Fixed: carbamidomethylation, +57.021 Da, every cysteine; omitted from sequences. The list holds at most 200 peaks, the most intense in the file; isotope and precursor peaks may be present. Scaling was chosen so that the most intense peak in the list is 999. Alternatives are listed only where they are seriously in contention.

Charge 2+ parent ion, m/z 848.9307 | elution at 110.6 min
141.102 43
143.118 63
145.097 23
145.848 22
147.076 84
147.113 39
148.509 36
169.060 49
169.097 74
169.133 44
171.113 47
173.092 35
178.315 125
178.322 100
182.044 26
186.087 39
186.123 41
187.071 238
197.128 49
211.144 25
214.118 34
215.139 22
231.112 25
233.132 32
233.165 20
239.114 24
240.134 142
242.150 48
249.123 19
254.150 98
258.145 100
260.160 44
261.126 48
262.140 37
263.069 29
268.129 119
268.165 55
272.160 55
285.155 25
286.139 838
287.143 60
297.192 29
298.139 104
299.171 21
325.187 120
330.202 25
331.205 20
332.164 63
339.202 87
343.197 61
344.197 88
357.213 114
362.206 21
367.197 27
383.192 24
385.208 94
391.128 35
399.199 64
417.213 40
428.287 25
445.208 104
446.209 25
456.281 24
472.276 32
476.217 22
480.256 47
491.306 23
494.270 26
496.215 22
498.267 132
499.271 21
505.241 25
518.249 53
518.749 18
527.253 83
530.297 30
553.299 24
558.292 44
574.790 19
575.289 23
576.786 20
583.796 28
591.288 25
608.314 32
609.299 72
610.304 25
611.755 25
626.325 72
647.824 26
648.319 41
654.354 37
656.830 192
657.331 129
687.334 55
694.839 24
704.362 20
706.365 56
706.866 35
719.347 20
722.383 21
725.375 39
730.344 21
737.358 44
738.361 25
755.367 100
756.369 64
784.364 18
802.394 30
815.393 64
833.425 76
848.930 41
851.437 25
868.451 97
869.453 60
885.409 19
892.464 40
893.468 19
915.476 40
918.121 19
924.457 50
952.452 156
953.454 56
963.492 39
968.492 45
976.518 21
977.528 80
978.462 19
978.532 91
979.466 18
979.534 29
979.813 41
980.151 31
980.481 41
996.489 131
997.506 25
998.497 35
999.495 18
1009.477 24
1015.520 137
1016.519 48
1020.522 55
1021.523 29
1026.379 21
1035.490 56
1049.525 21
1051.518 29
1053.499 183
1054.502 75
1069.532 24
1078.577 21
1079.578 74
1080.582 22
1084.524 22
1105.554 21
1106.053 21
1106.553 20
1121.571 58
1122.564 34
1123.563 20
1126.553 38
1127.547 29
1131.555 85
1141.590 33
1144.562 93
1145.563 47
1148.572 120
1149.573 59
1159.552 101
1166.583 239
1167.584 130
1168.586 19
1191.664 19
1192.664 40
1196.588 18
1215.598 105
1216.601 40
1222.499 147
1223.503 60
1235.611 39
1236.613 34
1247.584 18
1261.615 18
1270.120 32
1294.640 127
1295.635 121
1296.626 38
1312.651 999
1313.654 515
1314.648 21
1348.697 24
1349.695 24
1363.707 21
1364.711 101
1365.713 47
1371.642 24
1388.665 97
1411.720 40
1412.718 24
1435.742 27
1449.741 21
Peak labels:
y1+ 147.08
y2+ 260.16
y4+ 498.27
y5+ 626.33
y6+ 755.37
y7+ 868.45
y8+ 1015.52
y9+ 1144.56
y10+ 1215.60
y11+ 1312.65
y11++ 656.83
y12+ 1411.72
y12++ 706.37
b2+ 187.07
b3+ 286.14
b4+ 385.21
b6+ 553.30
b13++ 719.35
y2-H2O+ 242.15
y3-H2O+ 343.20
y4-H2O+ 480.26
y5-NH3+ 609.30
y6-H2O+ 737.36
y8-H2O+ 997.51
y8-NH3+ 998.50
y9-H2O+ 1126.55
y11-H2O+ 1294.64
y11-H2O++ 647.82
y11-NH3++ 648.32
b2-H2O+ 169.06
b3-H2O+ 268.13
b4-H2O+ 367.20
a3+ 258.15
a4+ 357.21
p++ 848.93
int. PA-CO 141.10
int. PA 169.10
int. VP-CO 169.13
int. VP 197.13
int. TL 215.14
int. HT 239.11
int. VPA 268.17
int. PAE 298.14
int. PAEF 445.21
int. EQHT 496.22
int. PAEFI 558.29
int. PAEFIE 687.33
b3+ isotope 287.14
int. PAEF isotope 446.21
y4+ isotope 499.27
y5-NH3+ isotope 610.30
y11++ isotope 657.33
y12++ isotope 706.87
y6-H2O+ isotope 738.36
y6+ isotope 756.37
y7+ isotope 869.45
y8-NH3+ isotope 999.50
y8+ isotope 1016.52
y9+ isotope 1145.56
y10+ isotope 1216.60
y11-H2O+ isotope 1295.64
y11+ isotope 1313.65
y11+ 2nd isotope 1314.65
y12+ isotope 1412.72
Possible sequences:
- EGVVPAEFIEQHTLQ, probability 75%
- EGVVPAEFLEQHTLQ, probability 25%
I/L variants: identical fragment masses.
Measured neutral mass: 1695.847 Da
Apparently also in the isolation window: DM[Oxidation]AGLLTPYATGELVK, 2+, precursor 847.94. Ions: y1+ 147.11, b2+ 263.07, b4+ 391.13, b8+ 815.39, y9+ 977.53, b9+ 978.46, y10+ 1078.58, y11+ 1191.66

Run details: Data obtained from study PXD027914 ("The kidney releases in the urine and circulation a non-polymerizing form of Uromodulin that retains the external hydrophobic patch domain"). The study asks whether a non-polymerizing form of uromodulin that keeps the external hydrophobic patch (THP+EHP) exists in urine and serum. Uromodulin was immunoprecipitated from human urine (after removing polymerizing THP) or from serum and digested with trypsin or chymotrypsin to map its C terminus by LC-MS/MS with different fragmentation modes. Experimental condition: organism: Homo sapiens; method: Orbitrap Fusion Lumos, trypsin digest, EThcD. Digest: trypsin. Fragmentation was carried out by HCD.